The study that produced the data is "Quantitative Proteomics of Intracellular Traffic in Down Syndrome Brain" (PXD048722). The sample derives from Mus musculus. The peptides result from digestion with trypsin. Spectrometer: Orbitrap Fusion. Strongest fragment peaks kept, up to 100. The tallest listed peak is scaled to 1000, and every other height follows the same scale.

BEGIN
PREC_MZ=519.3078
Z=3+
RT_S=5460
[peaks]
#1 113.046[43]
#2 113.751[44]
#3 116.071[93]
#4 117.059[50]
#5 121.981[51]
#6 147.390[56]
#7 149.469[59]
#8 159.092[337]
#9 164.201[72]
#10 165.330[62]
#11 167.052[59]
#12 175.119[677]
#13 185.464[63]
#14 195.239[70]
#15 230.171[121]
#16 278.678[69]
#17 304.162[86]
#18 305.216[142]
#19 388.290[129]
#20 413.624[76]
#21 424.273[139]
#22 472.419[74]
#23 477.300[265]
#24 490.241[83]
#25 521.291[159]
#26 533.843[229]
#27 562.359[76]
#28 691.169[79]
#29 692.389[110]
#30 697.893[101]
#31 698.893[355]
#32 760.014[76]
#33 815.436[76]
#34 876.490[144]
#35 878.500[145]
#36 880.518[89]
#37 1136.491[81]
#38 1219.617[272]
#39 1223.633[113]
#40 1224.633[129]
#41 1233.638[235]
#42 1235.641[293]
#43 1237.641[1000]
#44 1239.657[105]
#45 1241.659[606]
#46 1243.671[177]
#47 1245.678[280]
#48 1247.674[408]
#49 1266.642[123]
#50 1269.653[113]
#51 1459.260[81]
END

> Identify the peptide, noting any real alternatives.
(+304.21)-TDK(+304.21)LWER (confidence 95%)

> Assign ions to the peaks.
* 159.092 = imm. W
* 175.119 = y1
* 304.162 = y2
* 305.216 = intact tag
* 477.300 = b3^2
* 490.241 = y3
* 521.291 = b2
* 533.843 = b4^2

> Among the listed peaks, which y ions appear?
y1, y2 and y3.